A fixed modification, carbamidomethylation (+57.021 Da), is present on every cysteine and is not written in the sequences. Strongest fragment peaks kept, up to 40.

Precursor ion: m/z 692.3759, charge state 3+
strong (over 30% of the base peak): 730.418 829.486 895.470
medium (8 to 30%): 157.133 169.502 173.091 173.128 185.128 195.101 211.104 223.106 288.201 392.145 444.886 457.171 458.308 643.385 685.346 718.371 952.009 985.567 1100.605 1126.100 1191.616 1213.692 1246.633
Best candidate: TAIDEFGKIDGVVSNAGILR
Conf.: 0.99
Other candidates: -
PTMs: none
Molecular formula: C91H151N25O30
Error: +0.0 ppm
Explained intensity: 74%
Bonds covered: 10 of 19
Precursor neutral mass: 2074.106 Da
Stretches of unproven order: T1-A2, D4-K8, G11-V12, N15-A16, G17-I18, L19-R20
Ion assignments:
  730.418 y7
  829.486 y8
  895.470 y17²⁺
  458.308 y4
  1246.633 b12
  985.567 y10
  288.201 y2
  173.091 b2
  643.385 y6
  952.009 y18²⁺
  1100.605 y11
  1213.692 y12
  185.128 internal-AI
  392.145 internal-DEF
  157.133 internal-AI-CO

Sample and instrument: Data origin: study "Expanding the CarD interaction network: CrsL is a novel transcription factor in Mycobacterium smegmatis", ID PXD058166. Organism: Mycolicibacterium smegmatis. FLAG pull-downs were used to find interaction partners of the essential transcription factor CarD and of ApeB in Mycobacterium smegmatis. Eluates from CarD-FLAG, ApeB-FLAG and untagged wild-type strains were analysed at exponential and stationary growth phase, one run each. Sample details: material: cells; genotype: CarD-FLAG; treatment: anhydrotetracycline induction; dose: 1 ng/mL anhydrotetracycline; time: exponential phase (6 h); medium: Middlebrook 7H9 with 0.2% glycerol and 0.05% Tween 80; extract: anti-FLAG immunoprecipitation eluate. Digestion was done with trypsin. Spectra were acquired by HCD fragmentation; the instrument was Orbitrap Fusion Lumos.